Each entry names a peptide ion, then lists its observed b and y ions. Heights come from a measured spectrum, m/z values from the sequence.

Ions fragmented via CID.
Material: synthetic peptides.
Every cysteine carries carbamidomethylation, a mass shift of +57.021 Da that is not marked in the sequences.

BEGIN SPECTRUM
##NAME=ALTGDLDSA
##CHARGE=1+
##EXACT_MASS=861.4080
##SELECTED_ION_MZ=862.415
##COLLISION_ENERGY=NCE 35
  m_z: 791.378, rel: 0.13, ann: y8
  m_z: 773.368, rel: 1.00, ann: b8
  m_z: 686.336, rel: 0.94, ann: b7
  m_z: 678.294, rel: 0.73, ann: y7
  m_z: 577.246, rel: 0.16, ann: y6
  m_z: 571.309, rel: 0.45, ann: b6
  m_z: 520.225, rel: 0.05, ann: y5
  m_z: 458.225, rel: 0.16, ann: b5
  m_z: 405.198, rel: 0.02, ann: y4
  m_z: 343.198, rel: 0.03, ann: b4
  m_z: 286.176, rel: 0.01, ann: b3
END SPECTRUM

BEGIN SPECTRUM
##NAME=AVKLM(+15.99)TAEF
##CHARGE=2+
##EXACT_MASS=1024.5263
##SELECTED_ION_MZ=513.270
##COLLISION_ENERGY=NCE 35
  m_z: 860.455, rel: 1.00, ann: b8
  m_z: 855.428, rel: 0.54, ann: y7
  m_z: 731.412, rel: 0.47, ann: b7
  m_z: 727.333, rel: 0.34, ann: y6
  m_z: 660.375, rel: 0.15, ann: b6
  m_z: 614.249, rel: 0.09, ann: y5
  m_z: 559.327, rel: 0.36, ann: b5
  m_z: 477.752, rel: 0.07, ann: y8^2+
  m_z: 467.214, rel: 0.25, ann: y4
  m_z: 430.731, rel: 0.38, ann: b8^2+
  m_z: 428.218, rel: 0.04, ann: y7^2+
  m_z: 412.292, rel: 0.12, ann: b4
  m_z: 366.166, rel: 0.07, ann: y3
  m_z: 299.208, rel: 0.07, ann: b3
  m_z: 295.129, rel: 0.13, ann: y2
  m_z: 206.650, rel: 0.03, ann: b4^2+
  m_z: 171.113, rel: 0.08, ann: b2
  m_z: 166.086, rel: 0.26, ann: y1
END SPECTRUM

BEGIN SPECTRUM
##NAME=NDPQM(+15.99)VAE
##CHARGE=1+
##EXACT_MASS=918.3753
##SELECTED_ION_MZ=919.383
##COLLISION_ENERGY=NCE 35
  m_z: 805.340, rel: 0.06, ann: y7
  m_z: 772.329, rel: 0.99, ann: b7
  m_z: 701.292, rel: 1.00, ann: b6
  m_z: 690.313, rel: 0.66, ann: y6
  m_z: 602.224, rel: 0.09, ann: b5
  m_z: 593.260, rel: 0.01, ann: y5
  m_z: 465.201, rel: 0.04, ann: y4
  m_z: 455.188, rel: 0.03, ann: b4
  m_z: 318.166, rel: 0.02, ann: y3
END SPECTRUM

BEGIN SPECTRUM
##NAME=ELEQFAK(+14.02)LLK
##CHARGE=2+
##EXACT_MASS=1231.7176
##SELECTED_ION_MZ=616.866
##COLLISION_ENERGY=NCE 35
  m_z: 1103.682, rel: 0.03, ann: y9
  m_z: 1086.619, rel: 1.00, ann: b9
  m_z: 990.598, rel: 0.35, ann: y8
  m_z: 973.535, rel: 0.64, ann: b8
  m_z: 861.556, rel: 0.55, ann: y7
  m_z: 860.451, rel: 0.13, ann: b7
  m_z: 733.497, rel: 0.70, ann: y6
  m_z: 718.341, rel: 0.17, ann: b6
  m_z: 647.304, rel: 0.06, ann: b5
  m_z: 586.429, rel: 0.86, ann: y5
  m_z: 552.345, rel: 0.70, ann: y9^2+
  m_z: 543.813, rel: 0.13, ann: b9^2+
  m_z: 515.392, rel: 0.33, ann: y4
  m_z: 500.235, rel: 0.09, ann: b4
  m_z: 495.803, rel: 0.65, ann: y8^2+
  m_z: 487.271, rel: 0.25, ann: b8^2+
  m_z: 431.281, rel: 0.28, ann: y7^2+
  m_z: 430.729, rel: 0.11, ann: b7^2+
  m_z: 373.281, rel: 0.24, ann: y3
  m_z: 372.177, rel: 0.27, ann: b3
  m_z: 293.718, rel: 0.04, ann: y5^2+
  m_z: 260.197, rel: 0.19, ann: y2
  m_z: 243.134, rel: 0.26, ann: b2
END SPECTRUM

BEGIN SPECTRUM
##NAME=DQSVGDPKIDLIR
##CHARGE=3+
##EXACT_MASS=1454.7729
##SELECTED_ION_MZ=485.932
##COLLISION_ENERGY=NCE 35
  m_z: 629.398, rel: 0.01, ann: y5
  m_z: 606.851, rel: 0.50, ann: y11^2+
  m_z: 602.242, rel: 0.14, ann: b6
  m_z: 584.796, rel: 0.06, ann: b11^2+
  m_z: 563.335, rel: 0.13, ann: y10^2+
  m_z: 513.801, rel: 0.25, ann: y9^2+
  m_z: 430.193, rel: 0.02, ann: b4
  m_z: 427.777, rel: 1.00, ann: y7^2+
  m_z: 331.125, rel: 0.02, ann: b3
  m_z: 244.093, rel: 0.11, ann: b2
END SPECTRUM

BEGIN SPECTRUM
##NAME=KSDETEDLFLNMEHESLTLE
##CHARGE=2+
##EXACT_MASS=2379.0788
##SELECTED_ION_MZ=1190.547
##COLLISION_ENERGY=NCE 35
  m_z: 1920.890, rel: 0.03, ann: y16
  m_z: 1905.817, rel: 0.03, ann: b16
  m_z: 1819.842, rel: 0.06, ann: y15
  m_z: 1818.785, rel: 0.09, ann: b15
  m_z: 1690.799, rel: 0.13, ann: y14
  m_z: 1689.742, rel: 0.10, ann: b14
  m_z: 1575.772, rel: 0.23, ann: y13
  m_z: 1552.684, rel: 0.15, ann: b13
  m_z: 1462.688, rel: 0.23, ann: y12
  m_z: 1423.641, rel: 0.11, ann: b12
  m_z: 1315.620, rel: 0.29, ann: y11
  m_z: 1292.600, rel: 0.12, ann: b11
  m_z: 1202.536, rel: 0.12, ann: y10
  m_z: 1178.558, rel: 0.13, ann: b10
  m_z: 1126.499, rel: 0.04, ann: y19^2+
  m_z: 1117.020, rel: 1.00, ann: b19^2+
  m_z: 1088.493, rel: 0.12, ann: y9
  m_z: 1065.474, rel: 0.29, ann: b9
  m_z: 1060.478, rel: 0.31, ann: b18^2+
  m_z: 1025.470, rel: 0.03, ann: y17^2+
  m_z: 1009.954, rel: 0.39, ann: b17^2+
  m_z: 960.948, rel: 0.02, ann: y16^2+
  m_z: 957.452, rel: 0.07, ann: y8
  m_z: 953.412, rel: 0.17, ann: b16^2+
  m_z: 918.405, rel: 0.24, ann: b8
  m_z: 909.896, rel: 0.16, ann: b15^2+
  m_z: 845.375, rel: 0.06, ann: b14^2+
  m_z: 828.410, rel: 0.17, ann: y7
  m_z: 805.321, rel: 0.27, ann: b7
  m_z: 788.390, rel: 0.02, ann: y13^2+
  m_z: 691.351, rel: 0.03, ann: y6
  m_z: 690.294, rel: 0.07, ann: b6
  m_z: 658.314, rel: 0.01, ann: y11^2+
  m_z: 562.308, rel: 0.02, ann: y5
  m_z: 561.251, rel: 0.02, ann: b5
  m_z: 460.204, rel: 0.02, ann: b4
END SPECTRUM

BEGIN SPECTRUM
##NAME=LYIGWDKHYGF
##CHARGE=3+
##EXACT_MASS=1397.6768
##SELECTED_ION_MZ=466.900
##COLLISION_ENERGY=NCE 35
  m_z: 766.352, rel: 0.03, ann: y6
  m_z: 643.304, rel: 0.26, ann: y10^2+
  m_z: 617.306, rel: 0.10, ann: b10^2+
  m_z: 561.772, rel: 1.00, ann: y9^2+
  m_z: 505.230, rel: 0.20, ann: y8^2+
  m_z: 476.719, rel: 0.02, ann: y7^2+
  m_z: 447.260, rel: 0.02, ann: b4
  m_z: 438.734, rel: 0.06, ann: b7^2+
  m_z: 390.239, rel: 0.02, ann: b3
  m_z: 386.171, rel: 0.01, ann: y3
  m_z: 383.680, rel: 0.08, ann: y6^2+
  m_z: 326.166, rel: 0.02, ann: y5^2+
  m_z: 277.155, rel: 0.16, ann: b2
  m_z: 223.108, rel: 0.01, ann: y2
  m_z: 166.086, rel: 0.09, ann: y1
END SPECTRUM

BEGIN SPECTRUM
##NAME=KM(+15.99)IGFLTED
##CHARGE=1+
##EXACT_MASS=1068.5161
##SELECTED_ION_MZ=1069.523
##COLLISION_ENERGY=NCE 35
  m_z: 941.428, rel: 0.28, ann: y8
  m_z: 936.486, rel: 1.00, ann: b8
  m_z: 807.443, rel: 0.33, ann: b7
  m_z: 794.393, rel: 0.28, ann: y7
  m_z: 706.396, rel: 0.43, ann: b6
  m_z: 681.309, rel: 0.07, ann: y6
  m_z: 624.288, rel: 0.08, ann: y5
  m_z: 593.312, rel: 0.14, ann: b5
  m_z: 477.219, rel: 0.03, ann: y4
  m_z: 446.243, rel: 0.02, ann: b4
  m_z: 389.222, rel: 0.04, ann: b3
  m_z: 364.135, rel: 0.02, ann: y3
END SPECTRUM

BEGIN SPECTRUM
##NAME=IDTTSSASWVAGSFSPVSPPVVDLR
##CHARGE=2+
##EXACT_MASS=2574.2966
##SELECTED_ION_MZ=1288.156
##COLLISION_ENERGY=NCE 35
  m_z: 1971.033, rel: 0.02, ann: y19
  m_z: 1899.996, rel: 0.07, ann: y18
  m_z: 1812.964, rel: 0.07, ann: y17
  m_z: 1780.839, rel: 0.28, ann: b18
  m_z: 1693.807, rel: 0.15, ann: b17
  m_z: 1626.885, rel: 0.22, ann: y16
  m_z: 1527.817, rel: 0.51, ann: y15
  m_z: 1497.686, rel: 0.17, ann: b15
  m_z: 1456.779, rel: 0.51, ann: y14
  m_z: 1410.654, rel: 0.08, ann: b14
  m_z: 1399.758, rel: 0.17, ann: y13
  m_z: 1312.726, rel: 0.24, ann: y12
  m_z: 1263.585, rel: 0.05, ann: b13
  m_z: 1176.553, rel: 0.05, ann: b12
  m_z: 1174.100, rel: 0.01, ann: y23^2+
  m_z: 1165.658, rel: 0.61, ann: y11
  m_z: 1123.576, rel: 0.01, ann: y22^2+
  m_z: 1119.532, rel: 0.07, ann: b11
  m_z: 1078.625, rel: 1.00, ann: y10
  m_z: 1073.052, rel: 0.02, ann: y21^2+
  m_z: 1048.495, rel: 0.08, ann: b10
  m_z: 981.573, rel: 0.02, ann: y9
  m_z: 949.426, rel: 0.03, ann: b9
  m_z: 882.504, rel: 0.50, ann: y8
  m_z: 795.472, rel: 0.90, ann: y7
  m_z: 698.420, rel: 0.05, ann: y6
  m_z: 502.298, rel: 0.03, ann: y4
  m_z: 403.230, rel: 0.03, ann: y3
END SPECTRUM

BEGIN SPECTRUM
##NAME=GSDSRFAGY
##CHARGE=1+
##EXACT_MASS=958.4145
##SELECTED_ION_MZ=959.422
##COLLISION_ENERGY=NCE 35
  m_z: 815.368, rel: 0.02, ann: y7
  m_z: 778.348, rel: 0.05, ann: b8
  m_z: 721.326, rel: 0.01, ann: b7
  m_z: 700.341, rel: 1.00, ann: y6
  m_z: 650.289, rel: 0.01, ann: b6
  m_z: 613.309, rel: 0.01, ann: y5
  m_z: 503.221, rel: 0.03, ann: b5
END SPECTRUM

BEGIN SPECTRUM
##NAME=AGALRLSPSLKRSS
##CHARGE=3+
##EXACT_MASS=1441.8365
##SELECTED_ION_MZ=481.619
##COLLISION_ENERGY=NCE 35
  m_z: 966.573, rel: 0.03, ann: b10
  m_z: 853.489, rel: 0.12, ann: b9
  m_z: 774.447, rel: 0.31, ann: y7
  m_z: 686.407, rel: 1.00, ann: y13^2+
  m_z: 677.394, rel: 0.54, ann: y6
  m_z: 669.404, rel: 0.58, ann: b7
  m_z: 657.896, rel: 0.77, ann: y12^2+
  m_z: 625.888, rel: 0.03, ann: b12^2+
  m_z: 622.378, rel: 0.38, ann: y11^2+
  m_z: 590.362, rel: 0.35, ann: y5
  m_z: 582.372, rel: 0.11, ann: b6
  m_z: 565.836, rel: 0.20, ann: y10^2+
  m_z: 547.838, rel: 0.03, ann: b11^2+
  m_z: 487.785, rel: 0.02, ann: y9^2+
  m_z: 477.278, rel: 0.14, ann: y4
  m_z: 469.288, rel: 0.35, ann: b5
  m_z: 431.243, rel: 0.17, ann: y8^2+
  m_z: 427.248, rel: 0.17, ann: b9^2+
  m_z: 387.727, rel: 0.46, ann: y7^2+
  m_z: 383.732, rel: 0.15, ann: b8^2+
  m_z: 349.183, rel: 0.26, ann: y3
  m_z: 339.201, rel: 0.08, ann: y6^2+
  m_z: 335.206, rel: 0.14, ann: b7^2+
  m_z: 313.187, rel: 0.02, ann: b4
  m_z: 295.685, rel: 0.14, ann: y5^2+
  m_z: 239.143, rel: 0.05, ann: y4^2+
  m_z: 235.148, rel: 0.06, ann: b5^2+
  m_z: 200.103, rel: 0.03, ann: b3
END SPECTRUM

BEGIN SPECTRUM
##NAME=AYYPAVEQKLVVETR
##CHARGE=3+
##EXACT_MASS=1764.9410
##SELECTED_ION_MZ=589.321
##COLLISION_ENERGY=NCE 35
  m_z: 847.959, rel: 0.02, ann: y14^2+
  m_z: 766.428, rel: 1.00, ann: y13^2+
  m_z: 684.896, rel: 0.81, ann: y12^2+
  m_z: 681.377, rel: 0.02, ann: b12^2+
  m_z: 665.329, rel: 0.02, ann: b6
  m_z: 636.370, rel: 0.03, ann: y11^2+
  m_z: 631.843, rel: 0.10, ann: b11^2+
  m_z: 603.346, rel: 0.04, ann: y5
  m_z: 566.261, rel: 0.01, ann: b5
  m_z: 551.317, rel: 0.02, ann: y9^2+
  m_z: 504.278, rel: 0.10, ann: y4
  m_z: 405.209, rel: 0.02, ann: y3
  m_z: 398.171, rel: 0.14, ann: b3
  m_z: 276.167, rel: 0.01, ann: y2
  m_z: 235.108, rel: 0.11, ann: b2
END SPECTRUM

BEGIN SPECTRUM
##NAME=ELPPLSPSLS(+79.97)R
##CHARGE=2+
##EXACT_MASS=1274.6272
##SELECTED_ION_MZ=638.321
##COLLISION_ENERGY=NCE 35
  m_z: 1146.592, rel: 0.01, ann: y10
  m_z: 1033.508, rel: 0.03, ann: y9
  m_z: 936.455, rel: 0.02, ann: y8
  m_z: 726.318, rel: 0.03, ann: y6
  m_z: 573.800, rel: 0.06, ann: y10^2+
  m_z: 550.324, rel: 0.01, ann: b5
  m_z: 542.233, rel: 0.04, ann: y4
  m_z: 517.258, rel: 1.00, ann: y9^2+
  m_z: 468.731, rel: 0.02, ann: y8^2+
  m_z: 340.187, rel: 0.01, ann: b3
  m_z: 243.134, rel: 0.03, ann: b2
END SPECTRUM